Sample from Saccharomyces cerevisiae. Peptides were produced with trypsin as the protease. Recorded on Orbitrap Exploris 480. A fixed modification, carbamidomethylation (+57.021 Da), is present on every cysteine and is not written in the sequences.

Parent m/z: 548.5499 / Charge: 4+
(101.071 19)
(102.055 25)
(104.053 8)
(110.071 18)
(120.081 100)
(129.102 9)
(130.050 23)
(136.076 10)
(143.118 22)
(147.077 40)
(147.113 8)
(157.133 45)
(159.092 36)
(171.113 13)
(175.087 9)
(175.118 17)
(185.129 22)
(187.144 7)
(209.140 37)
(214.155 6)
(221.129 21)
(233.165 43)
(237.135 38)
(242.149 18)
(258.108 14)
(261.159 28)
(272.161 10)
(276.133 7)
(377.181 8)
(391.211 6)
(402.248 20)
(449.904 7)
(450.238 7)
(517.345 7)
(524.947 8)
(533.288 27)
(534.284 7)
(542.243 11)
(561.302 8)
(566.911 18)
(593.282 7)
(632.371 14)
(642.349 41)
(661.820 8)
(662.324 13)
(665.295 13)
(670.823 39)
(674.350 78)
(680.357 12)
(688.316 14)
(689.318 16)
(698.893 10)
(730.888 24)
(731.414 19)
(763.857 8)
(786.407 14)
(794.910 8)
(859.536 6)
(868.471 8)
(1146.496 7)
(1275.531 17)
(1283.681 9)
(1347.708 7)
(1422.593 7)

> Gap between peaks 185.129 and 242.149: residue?
Delta = 57.020; match: glycine (G) (residue mass 57.021).

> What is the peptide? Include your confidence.
ALGITFQLPEM(ox)DKVDITKR
Reliability: 99%

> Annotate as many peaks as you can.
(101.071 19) [immonium Q]
(102.055 25) [immonium E]
(104.053 8) [immonium M]
(110.071 18) [none]
(120.081 100) [immonium F]
(129.102 9) [none]
(130.050 23) [none]
(136.076 10) [none]
(143.118 22) [none]
(147.077 40) [none]
(147.113 8) [none]
(157.133 45) [a2]
(159.092 36) [none]
(171.113 13) [none]
(175.087 9) [none]
(175.118 17) [y1]
(185.129 22) [b2]
(187.144 7) [none]
(209.140 37) [none]
(214.155 6) [a3]
(221.129 21) [none]
(233.165 43) [none]
(237.135 38) [none]
(242.149 18) [b3]
(258.108 14) [none]
(261.159 28) [none]
(272.161 10) [int(GIT)]
(276.133 7) [none]
(377.181 8) [int(TFQ)]
(391.211 6) [none]
(402.248 20) [none]
(449.904 7) [y11^3+]
(450.238 7) [y11^3+ M+1]
(517.345 7) [y4]
(524.947 8) [none]
(533.288 27) [none]
(534.284 7) [none]
(542.243 11) [none]
(561.302 8) [y9^2+]
(566.911 18) [none]
(593.282 7) [none]
(632.371 14) [y5]
(642.349 41) [y11-64^2+]
(661.820 8) [none]
(662.324 13) [none]
(665.295 13) [none]
(670.823 39) [none]
(674.350 78) [y11^2+]
(680.357 12) [none]
(688.316 14) [none]
(689.318 16) [none]
(698.893 10) [none]
(730.888 24) [b13^2+]
(731.414 19) [b7]
(763.857 8) [none]
(786.407 14) [y13-17^2+]
(794.910 8) [y13^2+]
(859.536 6) [y7]
(868.471 8) [y14^2+]
(1146.496 7) [none]
(1275.531 17) [none]
(1283.681 9) [none]
(1347.708 7) [y11]
(1422.593 7) [none]

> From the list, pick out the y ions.
y1, y4, y5, y7, y9, y11, y13 and y14.

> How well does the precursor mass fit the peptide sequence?
The calculated m/z is 548.5502, so the error is -0.6 ppm.

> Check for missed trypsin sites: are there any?
2, C-terminal to K13 and K18.

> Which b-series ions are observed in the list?
b2, b3, b7 and b13.